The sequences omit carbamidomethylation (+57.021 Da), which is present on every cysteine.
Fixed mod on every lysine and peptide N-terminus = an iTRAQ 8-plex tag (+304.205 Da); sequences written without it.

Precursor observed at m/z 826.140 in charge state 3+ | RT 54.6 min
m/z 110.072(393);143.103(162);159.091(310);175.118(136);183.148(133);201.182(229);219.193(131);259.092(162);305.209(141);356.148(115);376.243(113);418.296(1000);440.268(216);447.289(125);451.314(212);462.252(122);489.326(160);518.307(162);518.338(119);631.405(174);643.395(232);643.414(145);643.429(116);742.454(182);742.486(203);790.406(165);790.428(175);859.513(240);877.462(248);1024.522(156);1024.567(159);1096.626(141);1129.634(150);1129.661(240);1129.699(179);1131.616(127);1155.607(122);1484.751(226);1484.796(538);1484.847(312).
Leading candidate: IPQVHLPEEPFLQVVSALR (good)
Modified residues: only the fixed ones | Formula: C108[13C]7H186N29[15N]O30 | Calculated monoisotopic mass: 2475.4156 Da | Matched intensity: 36% | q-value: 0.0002
Assigned peaks: 418.296 [b1], 1484.796 [y13], 110.072 [imm H], 1129.661 [y10], 440.268 [b5++], 742.486 [b4], 643.414 [b3], 305.209 [intact tag], 175.118 [y1]

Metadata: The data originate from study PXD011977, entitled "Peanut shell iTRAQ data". Derived from Arachis hypogaea. Sample details: run type: fraction series; material: shell; extract: high-pH reversed-phase peptide fraction; itraq channels: mixed treatment conditions. The sample was digested using trypsin. Mass spectrometer used: TripleTOF 5600.